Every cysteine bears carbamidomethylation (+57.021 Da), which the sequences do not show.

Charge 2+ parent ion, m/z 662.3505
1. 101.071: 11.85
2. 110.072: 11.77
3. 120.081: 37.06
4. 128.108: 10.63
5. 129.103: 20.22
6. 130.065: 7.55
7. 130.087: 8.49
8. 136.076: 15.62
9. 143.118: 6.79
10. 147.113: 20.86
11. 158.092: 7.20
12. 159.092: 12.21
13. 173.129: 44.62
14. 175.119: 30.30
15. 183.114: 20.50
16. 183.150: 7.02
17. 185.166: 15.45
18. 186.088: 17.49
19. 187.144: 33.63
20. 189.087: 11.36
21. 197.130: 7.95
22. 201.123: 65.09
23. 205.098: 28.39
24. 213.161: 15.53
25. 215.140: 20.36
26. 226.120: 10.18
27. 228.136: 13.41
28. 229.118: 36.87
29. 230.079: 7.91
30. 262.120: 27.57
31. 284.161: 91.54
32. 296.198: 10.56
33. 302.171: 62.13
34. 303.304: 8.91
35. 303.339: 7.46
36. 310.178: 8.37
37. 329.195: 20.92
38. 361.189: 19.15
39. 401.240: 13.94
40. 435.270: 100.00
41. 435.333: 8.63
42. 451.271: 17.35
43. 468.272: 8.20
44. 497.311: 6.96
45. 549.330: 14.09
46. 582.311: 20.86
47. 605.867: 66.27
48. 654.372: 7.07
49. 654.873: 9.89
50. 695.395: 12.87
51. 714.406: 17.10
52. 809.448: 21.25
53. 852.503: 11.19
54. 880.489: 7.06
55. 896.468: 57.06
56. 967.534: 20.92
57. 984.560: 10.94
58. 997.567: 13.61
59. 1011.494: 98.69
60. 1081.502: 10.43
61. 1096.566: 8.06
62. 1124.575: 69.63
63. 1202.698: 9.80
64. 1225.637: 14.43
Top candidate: INDTAWTIVYK
Probability correct: 90%
Modified residues: none
Chemical formula: C62H94N14O18
Calculated mass: 1322.6871 Da
Precursor mass error: -0.5 ppm
Backbone bonds with an ion: 5 of 10
Order not shown by the fragments: I1-N2, D3-T4, W6-V9
Fragment ions: 129.103 -> y1-H2O, 130.087 -> y1-NH3, 136.076 -> immonium Y, 147.113 -> y1, 159.092 -> immonium W, 228.136 -> b2, 310.178 -> y2, 809.448 -> y6, 880.489 -> y7, 1096.566 -> y9

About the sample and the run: Protease for the digest: trypsin. The data were collected using HCD fragmentation.